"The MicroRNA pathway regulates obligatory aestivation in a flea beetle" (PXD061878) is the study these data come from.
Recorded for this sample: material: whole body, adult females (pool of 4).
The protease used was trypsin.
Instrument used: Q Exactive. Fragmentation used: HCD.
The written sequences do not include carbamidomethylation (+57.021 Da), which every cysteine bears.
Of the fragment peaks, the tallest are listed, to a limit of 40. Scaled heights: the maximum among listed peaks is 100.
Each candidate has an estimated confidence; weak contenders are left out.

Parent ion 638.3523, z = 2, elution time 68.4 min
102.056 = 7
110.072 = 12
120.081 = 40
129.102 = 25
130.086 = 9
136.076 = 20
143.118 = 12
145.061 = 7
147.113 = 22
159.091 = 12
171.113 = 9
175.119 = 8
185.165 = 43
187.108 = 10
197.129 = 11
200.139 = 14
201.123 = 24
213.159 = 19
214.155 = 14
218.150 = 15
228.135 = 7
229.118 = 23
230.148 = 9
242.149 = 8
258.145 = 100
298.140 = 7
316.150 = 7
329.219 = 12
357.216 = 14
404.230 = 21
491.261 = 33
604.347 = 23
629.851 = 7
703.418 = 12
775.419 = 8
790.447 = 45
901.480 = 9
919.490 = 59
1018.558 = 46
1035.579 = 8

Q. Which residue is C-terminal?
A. K, lysine.

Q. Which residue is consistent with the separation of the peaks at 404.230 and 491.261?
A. Gap of 87.031 observed, consistent with residue mass 87.032 for serine (S).

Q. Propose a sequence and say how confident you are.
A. SGIVESVLSWAK
ID confidence: very high, 99%

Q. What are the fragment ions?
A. 102.06 imm. E; 129.10 y1-H2O; 130.09 y1-NH3; 143.12 GI-CO internal; 145.06 b2; 147.11 y1; 159.09 imm. W; 171.11 GI internal; 185.17 IV-CO internal; 187.11 SV internal; 200.14 y2-H2O; 201.12 y2-NH3; 213.16 IV internal; 218.15 y2; 229.12 VE internal; 230.15 a3; 258.15 b3; 298.14 VES-H2O internal; 316.15 VES internal; 329.22 a4; 357.22 b4; 404.23 y3; 491.26 y4; 604.35 y5; 703.42 y6; 790.45 y7; 901.48 y8-H2O; 919.49 y8; 1018.56 y9